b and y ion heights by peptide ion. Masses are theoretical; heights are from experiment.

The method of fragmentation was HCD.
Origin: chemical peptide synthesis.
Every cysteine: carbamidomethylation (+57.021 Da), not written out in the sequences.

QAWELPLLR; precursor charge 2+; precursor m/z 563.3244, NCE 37
    [498.340]=100 y4
    [926.546]=75 y7
    [611.424]=64 y5
    [740.466]=55 y6
    [175.119]=27 y1
    [997.583]=14 y8
    [200.103]=13 b2
    [249.674]=5 y4++
    [288.203]=5 y2
    [386.182]=5 b3
    [401.287]=4 y3

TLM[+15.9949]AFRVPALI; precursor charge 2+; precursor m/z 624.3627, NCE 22
    [558.815]=100 b10++
    [413.276]=73 y4
    [502.273]=57 b9++
    [517.297]=43 y9++
    [835.449]=43 b7
    [1003.539]=38 b9
    [886.551]=36 y8
    [215.139]=33 b2
    [245.186]=31 y2
    [1033.586]=31 y9
    [132.102]=27 y1
    [1116.623]=21 b10
    [815.514]=19 y7
    [362.174]=12 b3
    [512.344]=11 y5
    [736.381]=11 b6
    [668.445]=10 y6
    [580.280]=8 b5
    [433.212]=7 b4

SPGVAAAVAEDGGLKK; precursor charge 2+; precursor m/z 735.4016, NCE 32
    [1129.621]=100 y12
    [1058.584]=63 y11
    [242.114]=54 b3
    [987.547]=50 y10
    [817.441]=45 y8
    [916.510]=40 y9
    [341.182]=36 b4
    [412.219]=24 b5
    [502.335]=24 y5
    [691.886]=19 y15++
    [1285.711]=17 y14
    [483.256]=16 b6
    [554.293]=16 b7
    [185.092]=15 b2
    [746.404]=13 y7
    [617.362]=12 y6
    [653.362]=11 b8
    [275.208]=7 y2
    [1228.690]=6 y13
    [147.113]=5 y1
    [565.314]=5 y12++
    [614.848]=4 y13++
    [643.359]=4 y14++
    [529.796]=3 y11++
    [724.399]=3 b9
    [968.468]=3 b11
    [388.292]=2 y3
    [445.313]=2 y4
    [853.441]=2 b10
    [1082.511]=2 b13
    [494.277]=1 y10++
    [1195.595]=1 b14

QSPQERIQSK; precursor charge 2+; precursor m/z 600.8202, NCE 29
    [493.275]=100 y8++
    [985.543]=66 y8
    [216.098]=19 b2
    [536.791]=19 y9++
    [234.145]=17 y2
    [527.767]=12 b9++
    [967.496]=10 b8
    [631.389]=7 y5
    [147.113]=6 y1
    [839.437]=6 b7
    [362.203]=5 y3
    [760.431]=5 y6
    [1072.575]=5 y9
    [1054.528]=3 b9
    [420.222]=2 b7++

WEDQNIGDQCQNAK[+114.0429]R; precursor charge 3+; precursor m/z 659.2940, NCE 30
    [602.337]=100 y4
    [730.395]=89 y5
    [890.426]=85 y6
    [1190.533]=66 y9
    [488.294]=55 y3
    [175.119]=48 y1
    [316.129]=37 b2
    [595.770]=37 y9++
    [417.257]=34 y2
    [673.258]=31 b5
    [652.312]=28 y10++
    [786.342]=27 b6
    [1133.512]=23 y8
    [1018.485]=19 y7
    [445.717]=16 y6++
    [895.398]=16 y14++
    [559.215]=15 b4
    [709.334]=15 y11++
    [830.876]=15 y13++
    [567.259]=14 y8++
    [509.746]=13 y7++
    [431.156]=12 b3
    [773.363]=8 y12++

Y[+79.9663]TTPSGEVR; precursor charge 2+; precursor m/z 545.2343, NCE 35
    [644.336]=100 y6
    [322.672]=22 y6++
    [547.283]=22 y5
    [745.384]=22 y7
    [274.187]=16 y2
    [175.119]=9 y1
    [460.251]=8 y4
    [345.085]=7 b2
    [446.132]=6 b3
    [373.196]=3 y7++
    [846.432]=3 y8
    [403.230]=2 y3

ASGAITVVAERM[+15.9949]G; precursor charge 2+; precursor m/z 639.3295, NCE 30
    [878.440]=100 y8
    [678.324]=73 y6
    [287.135]=71 b4
    [579.255]=40 y5
    [777.392]=38 y7
    [991.524]=28 y9
    [216.098]=19 b3
    [400.219]=17 b5
    [508.218]=14 y4
    [379.176]=10 y3
    [159.076]=7 b2
    [501.267]=6 b6
    [1119.583]=6 y11
    [600.335]=5 b7
    [1055.584]=4 b11
    [223.075]=3 y2
    [1062.561]=3 y10
    [699.404]=2 b8
    [528.296]=1 b11++

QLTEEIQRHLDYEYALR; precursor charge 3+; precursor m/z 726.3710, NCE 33
    [968.482]=100 y15++
    [814.409]=41 y6
    [853.436]=29 y13++
    [175.119]=27 y1
    [788.915]=25 y12++
    [917.958]=23 y14++
    [929.436]=21 y7
    [242.150]=14 b2
    [522.303]=14 y4
    [732.373]=14 y11++
    [1025.024]=12 y16++
    [326.177]=11 y5++
    [668.344]=9 y10++
    [714.367]=9 b6
    [1042.520]=9 y8
    [651.346]=7 y5
    [1179.579]=7 y9
    [909.936]=5 b14++
    [590.293]=2 y9++

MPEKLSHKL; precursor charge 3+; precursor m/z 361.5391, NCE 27
    [476.285]=100 y8++
    [725.467]=15 y6
    [260.197]=9 y2
    [854.509]=8 y7
    [484.288]=7 y4
    [597.372]=7 y5
    [427.758]=4 y7++
    [397.256]=3 y3
    [132.102]=2 y1
    [363.237]=2 y6++

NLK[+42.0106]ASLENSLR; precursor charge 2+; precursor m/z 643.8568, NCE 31
    [889.474]=100 y8
    [818.437]=59 y7
    [1059.579]=53 y9
    [398.240]=37 b3
    [618.321]=14 y5
    [731.405]=12 y6
    [228.134]=10 b2
    [530.293]=10 y9++
    [489.278]=9 y4
    [175.119]=5 y1
    [469.277]=4 b4
    [375.235]=3 y3
    [288.203]=2 y2
    [586.835]=2 y10++

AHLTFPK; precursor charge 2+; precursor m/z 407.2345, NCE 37
    [244.166]=100 y2
    [209.103]=95 b2
    [147.113]=26 y1
    [322.187]=22 b3
    [391.234]=13 y3
    [423.235]=10 b4
    [371.716]=8 y6++
    [605.366]=7 y5
    [334.182]=6 b6++
    [492.282]=5 y4
    [570.303]=3 b5

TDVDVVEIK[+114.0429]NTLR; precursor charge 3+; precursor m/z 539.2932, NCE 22
    [700.399]=100 y11++
    [650.865]=52 y10++
    [217.082]=46 b2
    [543.817]=22 y8++
    [757.912]=20 y12++
    [503.294]=17 y4
    [593.351]=16 y9++
    [429.761]=13 y6++
    [745.432]=13 y5
    [494.283]=12 y7++
    [530.246]=10 b5
    [987.558]=10 y7
    [316.150]=9 b3
    [373.219]=8 y5++
    [431.177]=8 b4
    [858.516]=8 y6
    [629.314]=7 b6
    [175.119]=6 y1
    [389.251]=5 y3
    [1086.627]=4 y8
    [288.203]=2 y2
    [721.380]=2 b12++
    [871.441]=2 b8

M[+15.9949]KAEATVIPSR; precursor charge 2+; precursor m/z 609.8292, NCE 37
    [943.521]=100 y9
    [872.484]=70 y8
    [743.441]=58 y7
    [359.204]=46 y3
    [672.404]=38 y6
    [276.138]=31 b2
    [347.175]=23 b3
    [472.288]=19 y4
    [571.356]=18 y5
    [175.119]=17 y1
    [536.311]=7 y10++
    [1071.616]=7 y10
    [476.217]=4 b4
    [262.151]=2 y2
    [547.254]=2 b5
    [747.371]=2 b7
    [860.455]=2 b8
    [648.302]=1 b6

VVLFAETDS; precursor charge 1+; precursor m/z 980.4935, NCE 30
    [312.228]=100 b3
    [199.144]=77 b2
    [459.297]=18 b4
    [322.124]=15 y3
    [530.334]=15 b5
    [221.077]=9 y2
    [659.376]=8 b6
    [669.273]=8 y6
    [451.167]=7 y4
    [522.204]=6 y5
    [782.357]=3 y7
    [106.050]=1 y1